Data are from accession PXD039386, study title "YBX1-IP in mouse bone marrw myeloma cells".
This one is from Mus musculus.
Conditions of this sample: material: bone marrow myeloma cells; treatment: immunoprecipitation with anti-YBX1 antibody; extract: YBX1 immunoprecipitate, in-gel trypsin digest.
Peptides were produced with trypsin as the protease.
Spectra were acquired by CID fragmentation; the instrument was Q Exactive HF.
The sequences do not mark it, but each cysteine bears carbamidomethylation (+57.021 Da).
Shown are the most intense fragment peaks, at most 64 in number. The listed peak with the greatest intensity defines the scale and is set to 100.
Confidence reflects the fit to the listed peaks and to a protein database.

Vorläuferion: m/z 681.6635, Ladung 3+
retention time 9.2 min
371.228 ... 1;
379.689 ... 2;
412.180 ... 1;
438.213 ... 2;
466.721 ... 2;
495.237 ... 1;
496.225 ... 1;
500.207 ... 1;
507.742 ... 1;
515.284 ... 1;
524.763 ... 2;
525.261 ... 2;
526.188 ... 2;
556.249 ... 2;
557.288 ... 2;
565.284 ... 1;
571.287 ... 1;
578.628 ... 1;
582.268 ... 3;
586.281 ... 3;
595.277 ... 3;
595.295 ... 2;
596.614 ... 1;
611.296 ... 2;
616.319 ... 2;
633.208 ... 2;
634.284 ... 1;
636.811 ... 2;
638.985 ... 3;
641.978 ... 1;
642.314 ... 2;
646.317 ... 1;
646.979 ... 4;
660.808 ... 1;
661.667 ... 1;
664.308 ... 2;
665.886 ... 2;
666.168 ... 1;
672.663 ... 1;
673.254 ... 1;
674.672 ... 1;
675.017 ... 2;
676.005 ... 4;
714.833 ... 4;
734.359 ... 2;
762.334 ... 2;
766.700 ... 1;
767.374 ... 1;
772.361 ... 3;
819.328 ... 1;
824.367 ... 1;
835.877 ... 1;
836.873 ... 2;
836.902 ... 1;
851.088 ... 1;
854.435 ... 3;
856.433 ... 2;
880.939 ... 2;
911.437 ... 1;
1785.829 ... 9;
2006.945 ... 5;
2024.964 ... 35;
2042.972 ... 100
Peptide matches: {"EKLEDHKDHGPQYQYR": "highly likely, 90%"}
Modifications: none; Elemental formula: C89H131N27O29; Error: +3.9 ppm; Matched intensity: 53%; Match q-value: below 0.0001; Protein match: Signal-induced proliferation-associated 1-like protein 3 (Sipa1l3, G3X9J0); Location: 527-542; Species: Mus musculus; Order not fixed by the main ion series: E1-K2, D8-H9, P11-R16
Marked peaks:
| m/z | ion |
|---|---|
| 371.23 | b3 |
| 582.27 | y9++ |
| 586.28 | b10-H2O++ |
| 595.28 | b10++ |
| 611.30 | y4-H2O |
| 646.32 | y10++ |
| 714.83 | y11++ |
| 734.36 | b6-H2O |
| 772.36 | y12++ |
| 836.87 | y13++ |
| 911.44 | y7 |
| 1785.83 | y14 |
| 2042.97 | p |